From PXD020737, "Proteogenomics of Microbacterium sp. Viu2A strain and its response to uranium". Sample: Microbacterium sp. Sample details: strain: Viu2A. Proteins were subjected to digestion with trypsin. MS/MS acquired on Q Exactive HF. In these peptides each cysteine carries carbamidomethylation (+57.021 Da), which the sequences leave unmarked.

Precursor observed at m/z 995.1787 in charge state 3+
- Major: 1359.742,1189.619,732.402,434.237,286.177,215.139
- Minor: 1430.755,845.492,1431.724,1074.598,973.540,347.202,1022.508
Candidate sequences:
1. TLAATMTDAATYGTALAGIDTQIQAVSTAR	high
PTMs: none; Chemical formula: C126H211N35O46S; Calculated mass: 2982.4968 Da; Error: +5.8 ppm; Explained intensity: 92%; Cleavages seen: 11 of 29; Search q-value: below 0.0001; Precursor neutral mass: 2982.514 Da
Annotation:
1359.742 → y13
1189.619 → y11
732.402 → y7
434.237 → y4
286.177 → b3
215.139 → b2
1430.755 → y14
845.492 → y8
1074.598 → y10
973.540 → y9
347.202 → y3